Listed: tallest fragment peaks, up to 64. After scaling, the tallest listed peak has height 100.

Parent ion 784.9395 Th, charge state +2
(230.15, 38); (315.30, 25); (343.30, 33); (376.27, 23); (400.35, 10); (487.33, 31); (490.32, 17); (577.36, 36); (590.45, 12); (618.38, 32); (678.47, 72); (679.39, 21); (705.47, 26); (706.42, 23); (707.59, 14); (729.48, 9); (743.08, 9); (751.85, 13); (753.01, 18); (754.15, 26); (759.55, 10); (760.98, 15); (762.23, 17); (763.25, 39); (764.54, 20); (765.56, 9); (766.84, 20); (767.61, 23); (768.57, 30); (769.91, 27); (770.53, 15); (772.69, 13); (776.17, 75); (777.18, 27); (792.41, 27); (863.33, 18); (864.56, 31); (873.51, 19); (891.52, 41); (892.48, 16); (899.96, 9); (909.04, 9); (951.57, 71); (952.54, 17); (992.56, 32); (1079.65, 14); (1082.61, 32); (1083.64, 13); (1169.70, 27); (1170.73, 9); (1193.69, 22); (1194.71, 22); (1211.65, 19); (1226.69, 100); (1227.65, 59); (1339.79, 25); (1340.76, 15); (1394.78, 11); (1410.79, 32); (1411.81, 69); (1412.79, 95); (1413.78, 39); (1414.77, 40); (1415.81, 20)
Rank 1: [TMT6plex]-IGSMSSVTSNK[TMT6plex] - firm, 99%
PTMs: a TMT 6/10/11-plex tag on the N-terminus and a TMT 6/10/11-plex tag on K11
Elemental formula: C60[13C]8H119N15[15N]2O22S
Mass error: -0.1 ppm
Backbone bonds with an ion: 10 of 10
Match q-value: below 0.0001
Residues whose order the peaks leave open: none
Fragment annotation: 315.30: a1+, 343.30: b1+, 376.27: y1+, 400.35: b2+, 487.33: b3+, 490.32: y2+, 577.36: y3+, 590.45: a4+, 618.38: b4+, 678.47: y4+, 679.39: y4+ iso1, 705.47: b5+, 776.17: precursor-H2O++, 792.41: b6+, 864.56: y6+, 873.51: b7-H2O+, 891.52: b7+, 892.48: b7+ iso1, 951.57: y7+, 952.54: y7+ iso1, 992.56: b8+, 1079.65: b9+, 1082.61: y8+, 1083.64: y8+ iso1, 1169.70: y9+, 1170.73: y9+ iso1, 1193.69: b10+, 1226.69: y10+, 1227.65: y10+ iso1

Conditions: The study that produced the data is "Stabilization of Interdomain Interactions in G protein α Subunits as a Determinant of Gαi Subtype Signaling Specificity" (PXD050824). Origin (species): Homo sapiens. Proximity-labeling proteomics compared the interaction partners of the closely related G protein subunits Gαi1 and Gαi2 to explain why Gαi1 engages targets such as PDZ-RhoGEF more strongly. Labeled proteins were digested on bead, multiplexed with TMT 11-plex and fractionated, so each run mixes all conditions. Digestion of the proteins employed trypsin. MS/MS on Orbitrap Fusion, fragmentation by CID. Expect fragment mass errors of up to 0.5 m/z.